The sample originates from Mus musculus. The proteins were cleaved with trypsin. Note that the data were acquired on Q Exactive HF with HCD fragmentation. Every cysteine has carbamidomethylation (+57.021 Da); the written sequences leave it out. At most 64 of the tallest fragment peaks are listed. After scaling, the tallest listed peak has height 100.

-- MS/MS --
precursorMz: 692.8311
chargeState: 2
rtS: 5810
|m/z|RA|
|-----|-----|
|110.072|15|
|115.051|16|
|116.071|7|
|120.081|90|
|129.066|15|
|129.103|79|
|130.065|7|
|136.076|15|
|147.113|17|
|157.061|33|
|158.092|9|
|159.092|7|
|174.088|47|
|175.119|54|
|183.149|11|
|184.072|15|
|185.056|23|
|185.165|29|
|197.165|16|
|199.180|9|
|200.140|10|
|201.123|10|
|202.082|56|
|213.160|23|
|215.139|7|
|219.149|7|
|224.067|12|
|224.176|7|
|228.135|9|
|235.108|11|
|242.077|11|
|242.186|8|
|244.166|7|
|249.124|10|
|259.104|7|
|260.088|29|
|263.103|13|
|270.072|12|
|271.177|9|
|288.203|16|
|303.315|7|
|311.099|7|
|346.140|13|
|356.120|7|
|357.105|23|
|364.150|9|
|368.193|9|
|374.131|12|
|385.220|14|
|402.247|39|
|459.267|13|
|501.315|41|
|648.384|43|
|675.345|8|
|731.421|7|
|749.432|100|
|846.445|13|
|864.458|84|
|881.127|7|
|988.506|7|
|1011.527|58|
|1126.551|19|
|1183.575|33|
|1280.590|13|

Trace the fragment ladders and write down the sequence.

Since the precursor at m/z 692.8311 has charge 2+, its neutral mass is 1383.648 Da.

Here is the y series, read from the C-terminus and starting from water plus a proton (19.018):
y1 175.119: +156.101 = R
y2 288.203: +113.084 = L/I
y3 402.247: +114.044 = N
y4 501.315: +99.068 = V
y5 648.384: +147.069 = F
y6 749.432: +101.048 = T
y7 864.458: +115.026 = D
y8 1011.527: +147.069 = F
y9 1126.551: +115.024 = D
y10 1183.575: +57.024 = G
Remainder from the last y ion to MH+: 201.08 = a gap that could be N + S

b series, reading in from the N-terminus, initial value a proton (1.007):
b2 202.082: +201.075 = a gap that could be N + S
b3 259.104: +57.022 = G
b4 374.131: +115.027 = D

Combined: <gap 201.075>GDFDTFVNLR. These steps give only the mass of each gap. Any L could be I.

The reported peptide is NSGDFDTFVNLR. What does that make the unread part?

Gap 201.075 -> NS (201.075)
Its calculated mass is 1383.642 Da, and the precursor gives 1383.648.

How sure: 99%
Fragment assignments: y1 175.119 | y2 288.203 | y3 402.247 | y4 501.315 | y5 648.384 | y6 749.432 | y7 864.458 | y8 1011.527 | y9 1126.551 | y10 1183.575 | b2 202.082 | b3 259.104 | b4 374.131 | y1-NH3 158.092 | y2-NH3 271.177 | y3-NH3 385.220 | y6-H2O 731.421 | y7-H2O 846.445 | b2-H2O 184.072 | b2-NH3 185.056 | b3-NH3 242.077 | b4-H2O 356.120 | b4-NH3 357.105 | a2 174.088 | internal NL-CO 200.140 | internal NL 228.135 | internal DF-CO 235.108 | internal TF 249.124 | internal SGD 260.088 | internal DF 263.103 | internal FDT-H2O 346.140 | internal FDT 364.150 | immonium F 120.081